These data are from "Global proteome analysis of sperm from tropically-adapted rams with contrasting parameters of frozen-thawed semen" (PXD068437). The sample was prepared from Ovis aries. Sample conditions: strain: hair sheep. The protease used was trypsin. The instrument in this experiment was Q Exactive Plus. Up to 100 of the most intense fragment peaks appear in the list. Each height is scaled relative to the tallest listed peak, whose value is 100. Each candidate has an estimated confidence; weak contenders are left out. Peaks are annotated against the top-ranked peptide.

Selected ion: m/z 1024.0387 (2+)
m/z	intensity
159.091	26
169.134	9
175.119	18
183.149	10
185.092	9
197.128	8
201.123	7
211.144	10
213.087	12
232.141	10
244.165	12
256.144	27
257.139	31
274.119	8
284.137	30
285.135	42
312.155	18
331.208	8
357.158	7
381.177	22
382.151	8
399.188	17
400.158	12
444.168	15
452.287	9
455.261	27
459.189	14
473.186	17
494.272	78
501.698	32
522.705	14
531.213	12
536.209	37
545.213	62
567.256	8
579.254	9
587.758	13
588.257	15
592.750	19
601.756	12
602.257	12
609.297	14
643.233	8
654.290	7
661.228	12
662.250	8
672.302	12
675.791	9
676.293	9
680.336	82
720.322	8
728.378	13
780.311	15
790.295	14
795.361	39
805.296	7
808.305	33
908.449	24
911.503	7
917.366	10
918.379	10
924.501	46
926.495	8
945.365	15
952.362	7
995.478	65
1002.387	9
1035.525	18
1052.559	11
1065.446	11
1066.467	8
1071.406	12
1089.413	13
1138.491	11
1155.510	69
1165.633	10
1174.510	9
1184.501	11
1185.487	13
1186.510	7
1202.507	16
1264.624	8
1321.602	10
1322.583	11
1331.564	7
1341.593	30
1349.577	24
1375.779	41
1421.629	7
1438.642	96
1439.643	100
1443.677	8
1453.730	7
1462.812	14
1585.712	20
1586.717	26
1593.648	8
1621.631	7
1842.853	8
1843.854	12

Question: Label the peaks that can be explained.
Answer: 244.165 y2+ +PK | 455.261 y4+ +PN | 728.378 y6+ +C[Carbamidomethyl]L | 924.501 y8+ +PV | 1052.559 y9+ +Q | 1165.633 y10+ +I | 1375.779 y12+ +PL | 1462.812 y13+ +S | 213.087 b2+ +DP | 312.155 b3+ +V | 399.188 b4+ +S | 672.302 b6+ +WS | 1035.525 y9-NH3+ | 381.177 b4-H2O+ | 567.256 b5-H2O+ | 654.290 b6-H2O+ | 185.092 a2+ | 159.091 imm W

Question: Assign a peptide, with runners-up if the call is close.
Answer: DPVSWSPLIQPVC[Carbamidomethyl]LPNPK, very strong, 99%

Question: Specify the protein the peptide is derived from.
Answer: Probable threonine protease PRSS50 (JEQ12_008523, A0A835ZXE5), residues 754 to 771 (not unique: other genes encoding it, 1).

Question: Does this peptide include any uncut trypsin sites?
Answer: No site was missed.

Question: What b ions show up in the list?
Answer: b2, b3, b4 and b6.

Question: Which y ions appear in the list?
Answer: y2, y4, y6, y8, y9, y10, y12 and y13.